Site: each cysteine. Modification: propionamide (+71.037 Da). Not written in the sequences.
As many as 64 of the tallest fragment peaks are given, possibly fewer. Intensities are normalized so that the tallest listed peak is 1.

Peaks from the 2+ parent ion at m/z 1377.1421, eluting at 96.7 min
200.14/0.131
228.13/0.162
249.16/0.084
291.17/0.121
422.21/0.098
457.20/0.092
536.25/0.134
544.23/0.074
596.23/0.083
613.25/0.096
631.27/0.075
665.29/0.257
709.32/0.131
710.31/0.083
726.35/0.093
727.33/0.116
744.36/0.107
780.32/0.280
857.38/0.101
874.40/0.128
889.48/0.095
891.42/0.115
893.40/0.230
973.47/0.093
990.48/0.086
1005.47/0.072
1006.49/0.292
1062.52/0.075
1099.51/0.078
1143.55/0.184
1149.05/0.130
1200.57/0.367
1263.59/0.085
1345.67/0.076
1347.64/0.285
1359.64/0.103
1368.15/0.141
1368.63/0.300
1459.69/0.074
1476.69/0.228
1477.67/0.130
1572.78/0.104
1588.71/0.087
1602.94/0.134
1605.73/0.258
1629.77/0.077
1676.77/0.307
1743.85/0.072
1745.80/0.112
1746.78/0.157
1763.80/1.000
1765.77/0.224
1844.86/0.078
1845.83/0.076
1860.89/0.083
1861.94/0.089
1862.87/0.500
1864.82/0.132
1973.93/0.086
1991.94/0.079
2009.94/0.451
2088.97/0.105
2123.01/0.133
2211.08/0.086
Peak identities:
200.14  a2
228.13  b2
291.17  y3
422.21  y4
457.20  b4
536.25  y5
544.23  b5
613.25  b6-H2O
631.27  b6
665.29  y6
726.35  b7-H2O
727.33  b7-NH3
744.36  b7
780.32  y7
874.40  b16(2+)
891.42  b8
893.40  y8
973.47  b9-NH3
990.48  b9
1005.47  y18(2+)
1006.49  y9
1143.55  y10
1149.05  y21(2+)
1200.57  y11
1263.59  y23(2+)
1347.64  y12
1368.15  p-H2O(2+)
1368.63  p-NH3(2+)
1476.69  y13
1588.71  y14-NH3
1605.73  y14
1676.77  y15
1745.80  y16-H2O
1746.78  y16-NH3
1763.80  y16
1844.86  y17-H2O
1845.83  y17-NH3
1860.89  b17
1862.87  y17
1973.93  b18
1991.94  y18-H2O
2009.94  y18
2088.97  b19
2123.01  y19
Proposed sequence: NLNDSSLFVSAEEFGHLLDENMGSK - 0.99
Calculated monoisotopic mass: 2752.2650 Da
Precursor error: +1.7 ppm
Explained intensity: 80%
Protein match: CCAAT/enhancer-binding protein zeta (CEBPZ, Q03701)
Position in protein: 969-993
Taxon: Homo sapiens
Measured neutral mass: 2752.270 Da
Stretches of unproven order: N1-L2, N3-D4, G23-K25

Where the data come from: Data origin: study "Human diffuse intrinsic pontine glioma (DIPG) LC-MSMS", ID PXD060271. Species: Homo sapiens. The proteins were cleaved with trypsin. The fragmentation method was HCD, and the measurements were made on Q Exactive HF.